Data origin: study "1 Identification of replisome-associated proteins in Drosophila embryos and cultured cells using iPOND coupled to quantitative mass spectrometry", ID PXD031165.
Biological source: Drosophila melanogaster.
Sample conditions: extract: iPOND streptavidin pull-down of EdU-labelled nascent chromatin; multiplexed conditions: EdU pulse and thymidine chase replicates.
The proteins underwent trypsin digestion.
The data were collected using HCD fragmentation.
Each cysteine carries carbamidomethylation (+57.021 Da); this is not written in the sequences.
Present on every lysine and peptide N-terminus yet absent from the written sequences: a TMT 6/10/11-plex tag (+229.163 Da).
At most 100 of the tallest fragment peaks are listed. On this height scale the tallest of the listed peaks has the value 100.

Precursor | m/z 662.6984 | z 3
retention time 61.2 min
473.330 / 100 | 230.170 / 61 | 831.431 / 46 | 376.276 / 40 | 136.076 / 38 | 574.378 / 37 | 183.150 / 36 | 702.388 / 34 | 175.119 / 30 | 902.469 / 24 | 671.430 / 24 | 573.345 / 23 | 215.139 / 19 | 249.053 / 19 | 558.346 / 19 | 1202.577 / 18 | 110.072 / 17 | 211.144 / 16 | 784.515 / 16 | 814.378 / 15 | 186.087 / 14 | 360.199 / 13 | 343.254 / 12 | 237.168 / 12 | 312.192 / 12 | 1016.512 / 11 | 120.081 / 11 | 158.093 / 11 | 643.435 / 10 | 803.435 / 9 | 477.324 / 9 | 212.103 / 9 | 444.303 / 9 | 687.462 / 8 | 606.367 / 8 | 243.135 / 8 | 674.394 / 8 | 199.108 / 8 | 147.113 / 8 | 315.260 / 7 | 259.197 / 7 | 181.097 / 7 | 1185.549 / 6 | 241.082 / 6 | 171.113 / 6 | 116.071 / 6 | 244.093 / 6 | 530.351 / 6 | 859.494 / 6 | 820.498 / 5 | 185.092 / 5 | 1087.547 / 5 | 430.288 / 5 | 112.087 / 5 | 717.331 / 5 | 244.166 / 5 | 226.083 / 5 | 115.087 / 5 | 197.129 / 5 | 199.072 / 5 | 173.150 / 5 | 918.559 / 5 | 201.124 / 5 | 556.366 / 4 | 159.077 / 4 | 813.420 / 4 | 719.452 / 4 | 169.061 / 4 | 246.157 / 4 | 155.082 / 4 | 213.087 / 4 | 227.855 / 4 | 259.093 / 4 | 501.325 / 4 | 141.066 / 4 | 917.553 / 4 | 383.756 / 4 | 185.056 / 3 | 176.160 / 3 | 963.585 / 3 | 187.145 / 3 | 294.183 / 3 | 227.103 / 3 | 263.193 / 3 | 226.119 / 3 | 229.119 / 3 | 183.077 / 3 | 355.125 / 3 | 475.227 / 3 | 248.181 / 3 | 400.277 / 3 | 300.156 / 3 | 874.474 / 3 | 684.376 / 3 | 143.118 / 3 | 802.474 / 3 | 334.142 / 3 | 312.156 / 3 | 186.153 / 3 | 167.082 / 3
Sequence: LTEEEANADPITPK (99%)
Molecular formula: C81[13C]8H146N18[15N]2O30 | Mass error: +0.5 ppm | Bonds covered: 13 of 13 | Protein's organism: Drosophila melanogaster | Order taken from the database: none
Assigned peaks: 376.276: y1 +K; 473.330: y2 +P; 237.168: y2++; 574.378: y3 +T; 687.462: y4 +I; 784.515: y5 +P; 343.254: b1 +L; 444.303: b2 +T; 573.345: b3 +E; 702.388: b4 +E; 831.431: b5 +E; 902.469: b6 +A; 1016.512: b7 +N; 1087.547: b8 +A; 1202.577: b9 +D; 556.366: y3-H2O; 383.756: y5-H2O++; 684.376: b4-H2O; 813.420: b5-H2O; 1185.549: b9-NH3; 315.260: a1; 674.394: a4; 803.435: a5; 874.474: a6; 294.183: internal PIT-H2O; 312.192: internal PIT; 230.170: intact tag